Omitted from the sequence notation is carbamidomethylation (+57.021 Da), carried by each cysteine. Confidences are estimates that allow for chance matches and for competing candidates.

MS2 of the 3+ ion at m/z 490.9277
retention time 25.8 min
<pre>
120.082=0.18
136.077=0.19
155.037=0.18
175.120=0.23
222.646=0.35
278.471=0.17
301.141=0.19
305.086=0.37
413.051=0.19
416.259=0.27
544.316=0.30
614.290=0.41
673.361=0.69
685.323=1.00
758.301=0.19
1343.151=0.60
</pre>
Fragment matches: y1 +R = 175.120; y3 +IQ = 416.259; y4 +Q = 544.316; y5 +E = 673.361; b5 = 614.290; b6 +A = 685.323
ID: NIRDDAIEQIQR
Confidence: 99%
Modifications: none
Theoretical neutral mass: 1469.7587 Da
Mass error: +1.8 ppm
Share of listed intensity explained: 53%
Protein match: Exocyst complex component Sec6 (SMACR_04092, A0A8S8ZH02)
Protein positions: 150-161
Protein's organism: Sordaria macrospora
Precursor neutral mass: 1469.761 Da

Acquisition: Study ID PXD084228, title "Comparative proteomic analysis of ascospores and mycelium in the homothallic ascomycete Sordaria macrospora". Source species: Sordaria macrospora. Experimental condition: genotype: wild type; medium: SWG medium. The proteins were cleaved with trypsin. Acquisition details: instrument Q Exactive HF, fragmentation HCD.